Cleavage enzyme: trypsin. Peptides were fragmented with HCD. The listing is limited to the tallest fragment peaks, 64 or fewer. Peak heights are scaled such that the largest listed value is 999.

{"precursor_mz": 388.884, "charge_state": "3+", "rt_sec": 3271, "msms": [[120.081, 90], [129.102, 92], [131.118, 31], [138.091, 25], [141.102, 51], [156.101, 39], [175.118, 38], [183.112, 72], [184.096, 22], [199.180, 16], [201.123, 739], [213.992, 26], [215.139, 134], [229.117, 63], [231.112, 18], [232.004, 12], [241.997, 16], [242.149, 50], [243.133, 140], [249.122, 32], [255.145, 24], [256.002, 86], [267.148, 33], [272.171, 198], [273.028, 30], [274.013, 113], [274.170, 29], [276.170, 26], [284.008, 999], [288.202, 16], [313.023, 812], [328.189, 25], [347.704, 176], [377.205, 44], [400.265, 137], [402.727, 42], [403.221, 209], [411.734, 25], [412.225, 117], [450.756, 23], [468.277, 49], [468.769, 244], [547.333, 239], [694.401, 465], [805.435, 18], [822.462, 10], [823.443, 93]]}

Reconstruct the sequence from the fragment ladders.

Precursor: m/z 388.884; charge: 3+; neutral mass: 1163.630 Da.

y-ion ladder, read starting at the C-terminus, from H2O plus a proton (19.018):
y1 175.118: +156.100 = R
y2 272.171: +97.053 = P
y3 400.265: +128.094 = K
y4 547.333: +147.068 = F
y5 694.401: +147.068 = F
y6 823.443: +129.042 = perhaps E
Mass difference, last y ion to MH+: 341.19 = a gap, not read here

That gives <gap 341.19><gap 129.042>FFKPR; these steps do not settle the rest.

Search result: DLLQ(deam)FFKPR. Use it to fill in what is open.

The gap of 341.19 is DLL, calculated 341.195.
The gap of 129.042 is Q(deam), calculated 129.043.
The whole peptide comes to 1163.634 Da, against 1163.630 measured.

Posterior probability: 99%
Annotated peaks:
- imm F, 120.081
- y1+, 175.118
- a2+, 201.123
- int(LQ(deam)-CO), 215.139
- b2+, 229.117
- int(LQ(deam)), 243.133
- y2-NH3+, 255.145
- y2+, 272.171
- y4++, 274.170
- int(FK), 276.170
- y5++, 347.704
- y3+, 400.265
- y6++, 412.225
- y7++, 468.769
- y4+, 547.333
- y5+, 694.401
- y6+, 823.443